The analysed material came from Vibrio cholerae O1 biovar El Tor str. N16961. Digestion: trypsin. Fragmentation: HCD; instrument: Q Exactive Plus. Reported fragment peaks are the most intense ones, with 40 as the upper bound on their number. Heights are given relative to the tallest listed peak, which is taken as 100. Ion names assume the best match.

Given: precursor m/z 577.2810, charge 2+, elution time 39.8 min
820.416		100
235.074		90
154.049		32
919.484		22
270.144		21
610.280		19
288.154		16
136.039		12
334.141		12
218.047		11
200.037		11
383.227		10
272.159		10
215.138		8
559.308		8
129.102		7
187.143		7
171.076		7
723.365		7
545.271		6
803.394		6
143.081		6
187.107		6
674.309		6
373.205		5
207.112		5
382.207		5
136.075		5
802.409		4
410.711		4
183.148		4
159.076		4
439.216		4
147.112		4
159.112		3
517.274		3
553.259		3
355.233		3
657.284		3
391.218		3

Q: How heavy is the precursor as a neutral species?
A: The neutral mass is 1152.547 Da, from (m/z − 1.00728) × 2.

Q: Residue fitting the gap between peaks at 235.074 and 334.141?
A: The observed gap, 99.067, agrees with the residue mass of valine (V), 99.068.

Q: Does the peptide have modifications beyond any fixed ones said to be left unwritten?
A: Yes, it has oxidation on M2.

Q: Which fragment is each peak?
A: y1 (147.112), y3 (439.216), y4 (553.259), y5 (610.280), y6 (723.365), y7 (820.416), y7++ (410.711), y8 (919.484), b2 (235.074), b3 (334.141), y1-H2O (129.102), y7-H2O (802.409), y7-NH3 (803.394), b2-CH4SO (171.076), b3-CH4SO (270.144), int PIGN (382.207), int PIGNY (545.271), int PIGNYE (674.309), Imm-Y (136.075)

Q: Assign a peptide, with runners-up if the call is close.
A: SM(+15.99)VPIGNYEK
Certainty: near certain

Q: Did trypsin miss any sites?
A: Zero missed sites.